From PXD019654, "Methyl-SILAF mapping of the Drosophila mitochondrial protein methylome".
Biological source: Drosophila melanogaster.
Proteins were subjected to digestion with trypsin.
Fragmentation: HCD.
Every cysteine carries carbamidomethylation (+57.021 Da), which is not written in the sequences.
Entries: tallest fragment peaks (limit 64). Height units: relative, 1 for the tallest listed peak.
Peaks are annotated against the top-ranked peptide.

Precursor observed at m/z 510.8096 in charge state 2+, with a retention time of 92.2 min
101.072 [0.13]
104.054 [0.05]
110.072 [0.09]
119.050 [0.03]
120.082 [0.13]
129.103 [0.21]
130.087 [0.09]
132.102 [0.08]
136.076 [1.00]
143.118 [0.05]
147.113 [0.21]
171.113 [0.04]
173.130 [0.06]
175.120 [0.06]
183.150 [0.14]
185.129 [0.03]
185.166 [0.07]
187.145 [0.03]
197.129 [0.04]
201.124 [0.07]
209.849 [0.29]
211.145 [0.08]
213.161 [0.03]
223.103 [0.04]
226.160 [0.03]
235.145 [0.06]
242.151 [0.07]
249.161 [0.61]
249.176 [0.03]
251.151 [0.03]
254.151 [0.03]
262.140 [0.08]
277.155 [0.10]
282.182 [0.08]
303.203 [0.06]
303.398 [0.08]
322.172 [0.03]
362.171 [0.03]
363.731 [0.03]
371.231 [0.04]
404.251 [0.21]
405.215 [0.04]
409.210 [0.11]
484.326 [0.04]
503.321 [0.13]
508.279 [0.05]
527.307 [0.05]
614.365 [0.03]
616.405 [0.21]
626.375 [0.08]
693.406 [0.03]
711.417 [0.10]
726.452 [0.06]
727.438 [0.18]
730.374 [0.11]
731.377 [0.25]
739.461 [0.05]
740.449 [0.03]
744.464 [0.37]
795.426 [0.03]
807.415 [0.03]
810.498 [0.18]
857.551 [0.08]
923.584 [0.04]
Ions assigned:
imm Q	101.072
y1-H2O	129.103
y1-NH3	130.087
imm Y	136.076
y1	147.113
int VT-CO	173.130
int LV-CO	185.166
int VT	201.124
int LV	213.161
int LQ	242.151
a2	249.161
b2	277.155
y3	303.203
y7-H2O²⁺	363.731
int LVTG	371.231
y4	404.251
b3	405.215
y5	503.321
y6	616.405
y7-H2O	726.452
y7-NH3	727.438
y7	744.464
y8	857.551
Candidates:
- YLQLVTGVK (99%)
Intensity explained: 59%; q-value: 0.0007; Source protein: asparagine--tRNA ligase (AsnRS-m, Q7JZR5); Taxon: Drosophila melanogaster; Precursor neutral mass: 1019.605 Da